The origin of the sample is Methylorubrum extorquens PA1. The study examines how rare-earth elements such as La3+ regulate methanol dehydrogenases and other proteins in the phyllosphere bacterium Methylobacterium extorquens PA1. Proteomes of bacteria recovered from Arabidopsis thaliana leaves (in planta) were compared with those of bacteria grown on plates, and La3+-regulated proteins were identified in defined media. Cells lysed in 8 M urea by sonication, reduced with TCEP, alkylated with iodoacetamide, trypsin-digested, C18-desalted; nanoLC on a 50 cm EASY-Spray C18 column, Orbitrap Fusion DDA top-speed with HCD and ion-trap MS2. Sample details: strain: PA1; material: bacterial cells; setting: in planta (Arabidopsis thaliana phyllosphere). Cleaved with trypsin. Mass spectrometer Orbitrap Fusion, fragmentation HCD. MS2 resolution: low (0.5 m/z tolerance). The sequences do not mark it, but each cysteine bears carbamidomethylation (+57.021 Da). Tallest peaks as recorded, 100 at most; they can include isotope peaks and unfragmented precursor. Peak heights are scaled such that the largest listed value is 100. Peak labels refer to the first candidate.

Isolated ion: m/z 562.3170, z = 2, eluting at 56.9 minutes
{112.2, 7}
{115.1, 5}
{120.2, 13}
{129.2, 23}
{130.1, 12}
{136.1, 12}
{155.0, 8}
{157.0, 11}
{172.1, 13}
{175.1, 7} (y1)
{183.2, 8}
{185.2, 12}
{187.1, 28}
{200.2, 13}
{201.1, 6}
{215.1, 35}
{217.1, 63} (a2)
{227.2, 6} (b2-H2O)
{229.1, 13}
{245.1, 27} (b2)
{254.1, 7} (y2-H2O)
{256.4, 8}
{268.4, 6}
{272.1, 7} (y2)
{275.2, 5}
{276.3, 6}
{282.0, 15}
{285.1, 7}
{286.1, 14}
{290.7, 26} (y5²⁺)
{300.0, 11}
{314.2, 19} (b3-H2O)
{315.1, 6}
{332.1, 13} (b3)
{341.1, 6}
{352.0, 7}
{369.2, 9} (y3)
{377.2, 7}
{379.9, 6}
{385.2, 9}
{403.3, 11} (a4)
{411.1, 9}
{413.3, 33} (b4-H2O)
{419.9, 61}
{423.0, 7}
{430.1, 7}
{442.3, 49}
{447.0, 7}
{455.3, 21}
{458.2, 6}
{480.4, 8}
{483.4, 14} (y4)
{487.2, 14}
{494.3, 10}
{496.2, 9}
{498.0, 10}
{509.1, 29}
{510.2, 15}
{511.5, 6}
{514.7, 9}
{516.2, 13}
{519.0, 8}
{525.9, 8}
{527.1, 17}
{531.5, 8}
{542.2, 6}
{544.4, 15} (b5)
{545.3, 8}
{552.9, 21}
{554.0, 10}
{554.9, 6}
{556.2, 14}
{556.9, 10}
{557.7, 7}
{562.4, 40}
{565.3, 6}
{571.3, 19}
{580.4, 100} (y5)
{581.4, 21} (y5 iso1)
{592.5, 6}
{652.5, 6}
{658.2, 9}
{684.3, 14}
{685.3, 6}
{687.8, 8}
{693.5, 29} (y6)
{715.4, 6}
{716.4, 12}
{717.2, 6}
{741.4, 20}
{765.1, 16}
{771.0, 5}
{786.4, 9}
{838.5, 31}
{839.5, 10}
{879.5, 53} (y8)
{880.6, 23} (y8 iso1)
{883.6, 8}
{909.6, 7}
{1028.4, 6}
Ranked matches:
  MLSVIPNPPR (very high)
Cleavages seen: 8 of 9